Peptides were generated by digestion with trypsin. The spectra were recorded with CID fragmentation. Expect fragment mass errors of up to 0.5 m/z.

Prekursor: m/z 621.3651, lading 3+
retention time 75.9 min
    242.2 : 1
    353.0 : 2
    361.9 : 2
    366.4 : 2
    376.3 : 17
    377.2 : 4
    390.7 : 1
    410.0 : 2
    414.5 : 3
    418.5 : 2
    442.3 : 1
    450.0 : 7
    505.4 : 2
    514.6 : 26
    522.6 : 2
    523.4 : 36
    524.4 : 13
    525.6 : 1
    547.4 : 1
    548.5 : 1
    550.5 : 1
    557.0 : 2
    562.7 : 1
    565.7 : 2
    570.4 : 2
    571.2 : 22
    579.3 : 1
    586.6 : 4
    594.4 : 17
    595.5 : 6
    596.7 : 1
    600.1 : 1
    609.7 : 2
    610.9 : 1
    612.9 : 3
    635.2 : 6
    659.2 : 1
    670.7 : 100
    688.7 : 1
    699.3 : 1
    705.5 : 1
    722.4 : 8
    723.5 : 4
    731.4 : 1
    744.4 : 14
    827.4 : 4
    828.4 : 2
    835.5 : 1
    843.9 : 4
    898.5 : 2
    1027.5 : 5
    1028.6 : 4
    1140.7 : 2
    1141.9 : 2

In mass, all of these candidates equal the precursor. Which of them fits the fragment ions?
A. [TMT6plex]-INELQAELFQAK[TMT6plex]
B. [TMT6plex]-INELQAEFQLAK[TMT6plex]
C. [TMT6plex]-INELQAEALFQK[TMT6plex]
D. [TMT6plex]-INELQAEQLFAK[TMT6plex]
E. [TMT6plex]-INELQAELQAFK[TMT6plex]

Choice E ([TMT6plex]-INELQAELQAFK[TMT6plex]). Per candidate, the matched b and y ions number 11 for A, 9 for B, 8 for C, 9 for D and 13 for E.

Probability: 99%
Ions assigned: b10^2 (670.7), y2 (523.4), b7^2 (514.6), b8^2 (571.2), y1 (376.3), y3 (594.4), b11^2 (744.4), y2+i (524.4), y4 (722.4), b6^2 (450.0), b9^2 (635.2), y3+i (595.5), b7 (1027.5), b5 (827.4), y1+i (377.2), b7+i (1028.6), y4+i (723.5), b3 (586.6), y5^2 (418.5), b5+i (828.4)